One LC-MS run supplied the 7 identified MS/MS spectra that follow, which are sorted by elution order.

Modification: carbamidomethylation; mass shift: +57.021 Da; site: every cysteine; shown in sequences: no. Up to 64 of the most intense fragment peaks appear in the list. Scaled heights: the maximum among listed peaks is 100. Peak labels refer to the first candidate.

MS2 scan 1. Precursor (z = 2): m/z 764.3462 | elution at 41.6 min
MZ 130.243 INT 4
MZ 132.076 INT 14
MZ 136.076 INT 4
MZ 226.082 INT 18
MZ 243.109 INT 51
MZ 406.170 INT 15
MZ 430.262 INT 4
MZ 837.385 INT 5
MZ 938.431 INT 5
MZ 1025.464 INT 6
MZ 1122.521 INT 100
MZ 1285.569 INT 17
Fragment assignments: {"837.385": "y8", "938.431": "y9", "1025.464": "y10", "1122.521": "y11", "1285.569": "y12", "243.109": "b2", "406.170": "b3", "226.082": "b2-NH3", "136.076": "Y immonium"}
Candidates, best first:
1. NQYPSTSGTQGMTR (highly likely)
Calculated mass: 1526.6784 Da | From protein: Plasmodium RESA N-terminal domain-containing protein (PBANKA_1229000, A0A509AMG6)

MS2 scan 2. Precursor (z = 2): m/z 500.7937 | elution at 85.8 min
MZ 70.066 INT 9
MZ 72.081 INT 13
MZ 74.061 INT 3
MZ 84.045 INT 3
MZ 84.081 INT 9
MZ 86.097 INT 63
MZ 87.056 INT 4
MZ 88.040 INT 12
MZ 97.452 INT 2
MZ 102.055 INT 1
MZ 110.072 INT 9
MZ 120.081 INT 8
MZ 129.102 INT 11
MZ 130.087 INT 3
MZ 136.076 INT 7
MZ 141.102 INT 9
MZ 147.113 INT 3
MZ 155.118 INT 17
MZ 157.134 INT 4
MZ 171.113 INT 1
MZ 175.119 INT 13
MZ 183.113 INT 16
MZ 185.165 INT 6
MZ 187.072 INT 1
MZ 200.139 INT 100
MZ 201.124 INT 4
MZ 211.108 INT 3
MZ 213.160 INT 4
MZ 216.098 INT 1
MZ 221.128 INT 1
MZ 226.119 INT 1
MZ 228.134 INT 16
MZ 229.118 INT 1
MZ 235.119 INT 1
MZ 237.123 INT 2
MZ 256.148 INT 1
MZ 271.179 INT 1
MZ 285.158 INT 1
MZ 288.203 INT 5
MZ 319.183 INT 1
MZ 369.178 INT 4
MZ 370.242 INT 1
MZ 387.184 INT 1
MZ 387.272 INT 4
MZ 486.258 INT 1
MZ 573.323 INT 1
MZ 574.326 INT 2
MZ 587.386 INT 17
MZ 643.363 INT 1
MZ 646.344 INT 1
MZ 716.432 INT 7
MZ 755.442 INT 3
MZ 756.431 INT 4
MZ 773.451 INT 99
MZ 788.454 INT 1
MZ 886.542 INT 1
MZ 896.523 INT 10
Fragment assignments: {"175.119": "y1", "288.203": "y2", "387.272": "y3", "587.386": "y5", "716.432": "y6", "773.451": "y7", "886.542": "y8", "228.134": "b2", "285.158": "b3", "271.179": "y2-NH3", "370.242": "y3-NH3", "755.442": "y7-H2O", "756.431": "y7-NH3", "211.108": "b2-NH3", "87.056": "a1", "200.139": "a2", "171.113": "int IG", "183.113": "int SL-H2O", "185.165": "int LV-CO", "187.072": "int GE", "201.124": "int SL", "213.160": "int LV", "72.081": "V immonium", "84.045": "E-H2O immonium", "86.097": "L/I immonium", "102.055": "E immonium"}
Candidates, best first:
1. NIGESLVLR (almost certain)
Calculated mass: 999.5713 Da | From protein: High molecular weight rhoptry protein 2 (RhopH2, A0A509AKZ5) | Protein positions: 156-164

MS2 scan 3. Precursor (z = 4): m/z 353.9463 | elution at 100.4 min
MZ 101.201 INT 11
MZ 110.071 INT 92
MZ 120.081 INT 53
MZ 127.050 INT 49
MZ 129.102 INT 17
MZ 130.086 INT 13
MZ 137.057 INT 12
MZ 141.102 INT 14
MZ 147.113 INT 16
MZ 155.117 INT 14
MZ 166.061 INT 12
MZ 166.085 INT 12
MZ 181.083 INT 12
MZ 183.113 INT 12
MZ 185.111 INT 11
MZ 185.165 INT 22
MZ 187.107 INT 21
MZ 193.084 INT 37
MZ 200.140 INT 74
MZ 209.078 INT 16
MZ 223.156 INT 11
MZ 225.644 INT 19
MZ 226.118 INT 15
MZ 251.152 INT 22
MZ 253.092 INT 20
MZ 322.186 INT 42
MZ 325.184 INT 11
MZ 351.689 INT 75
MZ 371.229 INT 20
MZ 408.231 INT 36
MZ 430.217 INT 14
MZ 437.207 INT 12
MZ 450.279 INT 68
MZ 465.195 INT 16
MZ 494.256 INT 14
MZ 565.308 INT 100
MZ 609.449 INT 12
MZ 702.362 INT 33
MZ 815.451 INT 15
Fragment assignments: {"147.113": "y1", "450.279": "y3", "225.644": "y3(2+)", "565.308": "y4", "702.362": "y5", "351.689": "y5(2+)", "815.451": "y6", "408.231": "y6(2+)", "129.102": "y1-H2O", "130.086": "y1-NH3", "200.140": "a2", "223.156": "int LH-CO", "251.152": "int LH", "253.092": "int HD", "110.071": "H immonium", "120.081": "F immonium"}
Candidates, best first:
1. NLGDVVLHDFRK (highly likely)
Calculated mass: 1411.7572 Da | From protein: L-lactate dehydrogenase (PBANKA_1340400, A0A509AR16) | Protein positions: 29-40

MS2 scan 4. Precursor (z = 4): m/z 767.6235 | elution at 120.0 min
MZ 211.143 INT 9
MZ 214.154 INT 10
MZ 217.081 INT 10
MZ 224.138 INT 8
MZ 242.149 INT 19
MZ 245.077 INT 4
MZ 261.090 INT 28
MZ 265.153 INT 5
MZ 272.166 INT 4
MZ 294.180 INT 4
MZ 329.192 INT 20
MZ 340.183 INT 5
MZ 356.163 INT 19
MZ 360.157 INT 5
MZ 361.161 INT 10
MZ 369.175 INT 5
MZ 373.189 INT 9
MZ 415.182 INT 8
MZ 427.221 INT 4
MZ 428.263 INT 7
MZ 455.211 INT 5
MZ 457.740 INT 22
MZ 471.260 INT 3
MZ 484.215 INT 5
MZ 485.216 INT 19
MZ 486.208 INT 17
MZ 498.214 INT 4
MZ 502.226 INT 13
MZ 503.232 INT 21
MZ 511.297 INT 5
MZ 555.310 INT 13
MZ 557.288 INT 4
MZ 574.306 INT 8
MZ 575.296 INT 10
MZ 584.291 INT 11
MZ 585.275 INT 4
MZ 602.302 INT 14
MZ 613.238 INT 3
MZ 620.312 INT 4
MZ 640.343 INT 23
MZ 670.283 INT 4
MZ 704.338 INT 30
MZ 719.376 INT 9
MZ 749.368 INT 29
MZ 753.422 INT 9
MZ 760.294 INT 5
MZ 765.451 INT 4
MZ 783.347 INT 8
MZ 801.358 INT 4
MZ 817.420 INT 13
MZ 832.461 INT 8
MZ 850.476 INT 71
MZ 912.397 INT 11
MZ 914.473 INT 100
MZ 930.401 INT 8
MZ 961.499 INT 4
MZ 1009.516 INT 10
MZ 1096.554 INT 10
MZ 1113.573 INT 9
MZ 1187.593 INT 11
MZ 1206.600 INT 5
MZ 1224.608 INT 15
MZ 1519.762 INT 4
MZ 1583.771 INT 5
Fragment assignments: {"272.166": "y2", "329.192": "y3", "428.263": "y4", "575.296": "y5", "704.338": "y6", "817.420": "y7", "914.473": "y8", "457.740": "y8(2+)", "1583.771": "y14", "801.358": "b8", "930.401": "b9", "511.297": "y5-CH4SO", "640.343": "y6-CH4SO", "753.422": "y7-CH4SO", "850.476": "y8-CH4SO", "1519.762": "y14-CH4SO", "369.175": "b4-H2O", "498.214": "b5-H2O", "613.238": "b6-H2O", "783.347": "b8-H2O", "912.397": "b9-H2O", "340.183": "int LEP", "415.182": "int EDGL", "455.211": "int PLED", "555.310": "int PTIDK"}
Candidates, best first:
1. GLTDEDGLEPTIDKPLEDSQPLEM[+15.9949]VGPR (highly likely)
Calculated mass: 3066.4703 Da

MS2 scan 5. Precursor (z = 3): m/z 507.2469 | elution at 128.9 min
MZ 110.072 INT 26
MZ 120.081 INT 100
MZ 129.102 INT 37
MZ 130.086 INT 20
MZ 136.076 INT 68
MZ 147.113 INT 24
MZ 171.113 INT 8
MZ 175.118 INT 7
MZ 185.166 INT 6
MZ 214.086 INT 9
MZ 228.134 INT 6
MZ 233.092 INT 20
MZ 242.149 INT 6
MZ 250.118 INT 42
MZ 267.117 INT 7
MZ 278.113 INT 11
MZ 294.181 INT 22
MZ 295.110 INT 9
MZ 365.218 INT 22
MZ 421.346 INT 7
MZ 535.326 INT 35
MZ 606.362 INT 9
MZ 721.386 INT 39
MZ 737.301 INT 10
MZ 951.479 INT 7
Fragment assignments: {"147.113": "y1", "294.181": "y2", "365.218": "y3", "535.326": "y5", "606.362": "y6", "721.386": "y7", "278.113": "b2", "129.102": "y1-H2O", "130.086": "y1-NH3", "250.118": "a2", "171.113": "int GL", "228.134": "int AGV", "242.149": "int AGL", "267.117": "int FM[+15.9949]-CO", "295.110": "int FM[+15.9949]", "120.081": "F immonium", "136.076": "Y immonium"}
Candidates, best first:
1. NYAGVFM[+15.9949]DAGLAFK (almost certain)
Calculated mass: 1518.7177 Da

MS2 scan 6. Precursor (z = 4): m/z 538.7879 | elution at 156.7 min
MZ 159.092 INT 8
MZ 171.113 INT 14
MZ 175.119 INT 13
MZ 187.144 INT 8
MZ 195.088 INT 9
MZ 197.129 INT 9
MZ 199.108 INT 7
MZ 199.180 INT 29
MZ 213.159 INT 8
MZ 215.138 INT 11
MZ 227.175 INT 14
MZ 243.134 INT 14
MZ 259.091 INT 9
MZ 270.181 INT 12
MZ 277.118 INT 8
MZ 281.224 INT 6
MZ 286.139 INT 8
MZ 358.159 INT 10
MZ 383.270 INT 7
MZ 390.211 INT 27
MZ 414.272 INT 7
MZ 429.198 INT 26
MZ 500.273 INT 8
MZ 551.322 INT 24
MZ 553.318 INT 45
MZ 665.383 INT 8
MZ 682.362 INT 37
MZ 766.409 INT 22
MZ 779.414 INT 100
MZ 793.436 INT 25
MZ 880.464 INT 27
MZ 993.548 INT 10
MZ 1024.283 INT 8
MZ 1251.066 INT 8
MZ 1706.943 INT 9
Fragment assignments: {"175.119": "y1", "553.318": "y5", "682.362": "y6", "779.414": "y7", "390.211": "y7(2+)", "880.464": "y8", "993.548": "y9", "171.113": "b2", "286.139": "b3", "187.144": "int LT-CO", "197.129": "int LT-H2O", "199.108": "int TP", "199.180": "int LL-CO", "215.138": "int LT", "227.175": "int LL", "243.134": "int EL", "259.091": "int EE", "277.118": "int FE", "358.159": "int DEL", "429.198": "int ADEL"}
Candidates, best first:
1. VADELLFEELLTPEGAHIR (highly likely)
Calculated mass: 2151.1212 Da

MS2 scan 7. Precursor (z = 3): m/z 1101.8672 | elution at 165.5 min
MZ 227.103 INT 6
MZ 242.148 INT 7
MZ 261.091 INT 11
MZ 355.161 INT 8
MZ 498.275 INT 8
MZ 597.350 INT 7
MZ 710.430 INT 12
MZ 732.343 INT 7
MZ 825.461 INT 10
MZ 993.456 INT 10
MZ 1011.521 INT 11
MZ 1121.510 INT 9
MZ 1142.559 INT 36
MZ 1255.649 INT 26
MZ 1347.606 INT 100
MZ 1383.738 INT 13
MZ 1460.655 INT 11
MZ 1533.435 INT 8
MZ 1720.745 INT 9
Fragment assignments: {"732.343": "y6", "993.456": "y8", "1121.510": "y9", "1347.606": "y11", "1720.745": "y14", "498.275": "b4", "597.350": "b5", "710.430": "b6", "825.461": "b7", "1011.521": "b9", "1142.559": "b10", "1255.649": "b11", "227.103": "int PE", "242.148": "int LQ", "261.091": "int ME", "355.161": "int PEQ"}
Candidates, best first:
1. RNNIVLDEGMLQSLMELPEQFNYGMYAK (highly likely)
Calculated mass: 3302.5774 Da

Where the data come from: The protein sample was treated with trypsin for digestion. Instrument for these spectra: Q Exactive Plus.